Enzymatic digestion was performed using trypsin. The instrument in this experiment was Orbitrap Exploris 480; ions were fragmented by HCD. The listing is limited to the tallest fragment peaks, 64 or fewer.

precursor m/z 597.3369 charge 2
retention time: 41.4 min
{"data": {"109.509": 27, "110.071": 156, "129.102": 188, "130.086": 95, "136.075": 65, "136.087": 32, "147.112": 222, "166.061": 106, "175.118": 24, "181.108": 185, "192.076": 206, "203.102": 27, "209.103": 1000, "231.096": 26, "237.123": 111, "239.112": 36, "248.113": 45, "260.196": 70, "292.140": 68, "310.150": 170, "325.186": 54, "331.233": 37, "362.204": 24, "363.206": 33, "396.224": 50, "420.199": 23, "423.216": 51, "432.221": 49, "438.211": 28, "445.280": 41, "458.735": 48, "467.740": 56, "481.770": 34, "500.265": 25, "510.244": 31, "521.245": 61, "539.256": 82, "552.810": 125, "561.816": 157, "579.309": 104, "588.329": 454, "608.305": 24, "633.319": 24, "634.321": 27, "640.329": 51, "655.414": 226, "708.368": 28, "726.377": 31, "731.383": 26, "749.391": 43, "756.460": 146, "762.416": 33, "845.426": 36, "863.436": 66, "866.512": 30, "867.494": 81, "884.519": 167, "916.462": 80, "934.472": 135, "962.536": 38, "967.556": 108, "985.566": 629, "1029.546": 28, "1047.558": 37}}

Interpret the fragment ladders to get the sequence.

Since the precursor at m/z 597.3369 has charge 2+, its neutral mass is 1192.659 Da.

y series from the C-terminal end, starting value H2O + H+ (19.018):
y1 147.112: +128.094 = K
y2 260.196: +113.084 = L/I
y3 331.233: +71.037 = A
y4 445.280: +114.047 = N
y6 655.414: +210.134 = a gap that may be L/I + P (this step gives no order)
y7 756.460: +101.046 = T
y8 884.519: +128.059 = Q
y9 985.566: +101.047 = T
Whole peptide (MH+) minus the last y ion: 208.10 = a gap that may be A + H (this step gives no order)

b ladder from the N-terminus, baseline proton = 1.007:
b2 209.103: +208.096 = a gap that may be A + H (this step gives no order)
b3 310.150: +101.047 = T
b4 438.211: +128.061 = Q
b5 539.256: +101.045 = T
b7 749.391: +210.135 = a gap that may be L/I + P (this step gives no order)
b8 863.436: +114.045 = N
b9 934.472: +71.036 = A
b10 1047.558: +113.086 = L/I
Step from the final b ion to the whole peptide (MH+ - H2O): 128.10 = K

These steps get as far as <gap 208.096>TQT<gap 210.135>NALK, leaving the gaps open. L is written for L/I.

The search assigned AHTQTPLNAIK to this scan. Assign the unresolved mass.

208.096 = AH (calculated 208.096)
210.135 = PL (calculated 210.137)
The peptide's calculated mass is 1192.656 Da.

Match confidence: 99%
Ion assignments: 110.07 imm H | 129.10 y1-H2O | 130.09 y1-NH3 | 147.11 y1 | 181.11 a2 | 209.10 b2 | 239.11 int HT | 260.20 y2 | 292.14 b3-H2O | 310.15 b3 | 325.19 int PLN | 331.23 y3 | 396.22 int PLNA | 420.20 b4-H2O | 423.22 b8-H2O(2+) | 432.22 b8(2+) | 438.21 b4 | 445.28 y4 | 458.74 b9-H2O(2+) | 467.74 b9(2+) | 521.25 b5-H2O | 539.26 b5 | 552.81 y10-H2O(2+) | 561.82 y10(2+) | 588.33 precursor-H2O(2+) | 655.41 y6 | 731.38 b7-H2O | 749.39 b7 | 756.46 y7 | 845.43 b8-H2O | 863.44 b8 | 866.51 y8-H2O | 867.49 y8-NH3 | 884.52 y8 | 916.46 b9-H2O | 934.47 b9 | 967.56 y9-H2O | 985.57 y9 | 1029.55 b10-H2O | 1047.56 b10